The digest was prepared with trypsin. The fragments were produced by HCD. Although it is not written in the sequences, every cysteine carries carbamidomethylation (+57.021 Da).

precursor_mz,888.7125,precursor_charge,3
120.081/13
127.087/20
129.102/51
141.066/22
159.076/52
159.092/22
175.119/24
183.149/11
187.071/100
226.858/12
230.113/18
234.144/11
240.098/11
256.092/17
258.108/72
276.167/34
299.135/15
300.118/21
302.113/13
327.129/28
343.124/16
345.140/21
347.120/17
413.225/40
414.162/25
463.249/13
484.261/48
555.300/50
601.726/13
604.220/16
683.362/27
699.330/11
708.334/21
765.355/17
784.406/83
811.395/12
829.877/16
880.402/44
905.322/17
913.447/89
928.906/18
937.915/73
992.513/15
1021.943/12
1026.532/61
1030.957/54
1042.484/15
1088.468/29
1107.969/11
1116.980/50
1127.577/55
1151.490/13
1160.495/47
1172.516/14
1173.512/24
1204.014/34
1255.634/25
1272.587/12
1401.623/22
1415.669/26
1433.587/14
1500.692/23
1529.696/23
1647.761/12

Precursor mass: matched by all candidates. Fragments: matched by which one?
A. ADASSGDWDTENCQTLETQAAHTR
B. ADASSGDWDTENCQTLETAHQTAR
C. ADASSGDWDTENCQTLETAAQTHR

A
Count the b and y ions that match: 28 for A, 24 for B and 25 for C.

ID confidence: confident
Ions assigned: 175.12 (y1) | 276.17 (y2) | 413.23 (y3) | 484.26 (y4) | 555.30 (y5) | 683.36 (y6) | 784.41 (y7) | 913.45 (y8) | 1026.53 (y9) | 1127.58 (y10) | 1255.63 (y11) | 1415.67 (y12) | 708.33 (y12(2+)) | 1529.70 (y13) | 765.36 (y13(2+)) | 829.88 (y14(2+)) | 880.40 (y15(2+)) | 937.92 (y16(2+)) | 1030.96 (y17(2+)) | 1088.47 (y18(2+)) | 1116.98 (y19(2+)) | 1160.50 (y20(2+)) | 1204.01 (y21(2+)) | 187.07 (b2) | 258.11 (b3) | 345.14 (b4) | 604.22 (b7) | 905.32 (b9) | 699.33 (y12-H2O(2+)) | 928.91 (y16-H2O(2+)) | 1021.94 (y17-H2O(2+)) | 1107.97 (y19-H2O(2+)) | 1151.49 (y20-H2O(2+)) | 240.10 (b3-H2O) | 327.13 (b4-H2O) | 414.16 (b5-H2O) | 159.08 (a2) | 230.11 (a3) | 302.11 (internal DW) | 347.12 (internal SSGD) | 159.09 (immonium W)